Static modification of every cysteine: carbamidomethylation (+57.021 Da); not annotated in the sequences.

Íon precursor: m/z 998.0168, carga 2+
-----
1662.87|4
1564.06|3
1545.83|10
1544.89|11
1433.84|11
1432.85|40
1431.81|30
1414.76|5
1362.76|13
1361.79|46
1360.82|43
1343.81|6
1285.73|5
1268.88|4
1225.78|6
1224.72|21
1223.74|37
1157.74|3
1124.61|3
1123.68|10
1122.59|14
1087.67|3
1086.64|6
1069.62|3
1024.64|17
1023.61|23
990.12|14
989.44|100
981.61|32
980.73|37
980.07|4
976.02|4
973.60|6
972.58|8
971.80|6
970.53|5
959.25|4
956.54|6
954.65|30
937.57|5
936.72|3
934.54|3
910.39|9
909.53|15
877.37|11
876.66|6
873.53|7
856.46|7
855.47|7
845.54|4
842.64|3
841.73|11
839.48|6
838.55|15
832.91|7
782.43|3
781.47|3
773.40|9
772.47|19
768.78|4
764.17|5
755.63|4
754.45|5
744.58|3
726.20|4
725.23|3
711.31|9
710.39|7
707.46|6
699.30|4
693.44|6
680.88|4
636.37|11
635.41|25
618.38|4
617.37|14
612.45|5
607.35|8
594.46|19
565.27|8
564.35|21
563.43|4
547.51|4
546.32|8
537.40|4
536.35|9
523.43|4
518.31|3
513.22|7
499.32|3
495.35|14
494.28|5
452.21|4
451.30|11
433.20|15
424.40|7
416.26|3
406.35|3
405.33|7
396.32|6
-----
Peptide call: ELAHLAHTVNAGAFMVGTR 0.99
Modifications: none
Chemical formula: C87H139N27O25S
Theoretical neutral mass: 1994.0156 Da
Share of listed intensity explained: 69%
Backbone bonds with an ion: 14 of 18
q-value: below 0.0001
Protein match: Integral membrane protein (H641_02152, U1GME0)
Precursor neutral mass: 1994.019 Da
Ions assigned: 989.44 = p-18(2+); 1361.79 = y13 iso1; 1360.82 = y13; 1432.85 = b14; 1223.74 = y12; 954.65 = b9-18; 1431.81 = y14; 635.41 = b6; 1023.61 = y10; 564.35 = b5; 1224.72 = y12 iso1; 772.47 = b7; 1024.64 = y10 iso1; 838.55 = y8; 909.53 = y9; 433.20 = b4-18; 1122.59 = y11; 617.37 = b6-18; 1544.89 = y15; 877.37 = y17(2+); 1433.84 = b14 iso1; 451.30 = b4; 636.37 = b6 iso1; 841.73 = y16(2+); 1123.68 = y11 iso1; 910.39 = y9 iso1; 773.40 = b7 iso1; 536.35 = a5; 607.35 = a6; 972.58 = b9; 565.27 = b5 iso1; 855.47 = b8-18; 710.39 = y6; 873.53 = b8; 693.44 = y6-17; 1343.81 = y13-17; 1086.64 = b10; 839.48 = y8 iso1; 973.60 = b9 iso1; 754.45 = b7-18; 612.45 = y12(2+); 1285.73 = b13; 563.43 = y5; 452.21 = b4 iso1; 845.54 = a8; 680.88 = y13(2+); 1662.87 = b16; 781.47 = y7; 1087.67 = b10 iso1; 744.58 = a7; 1069.62 = b10-17; 1157.74 = b11

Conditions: The sample was sourced from Cutibacterium granulosum DSM 20700. Enzyme: trypsin. The measurements used Orbitrap Fusion Lumos as the mass spectrometer and CID for fragmentation. Low-resolution MS/MS; allow 0.5 m/z on fragment masses.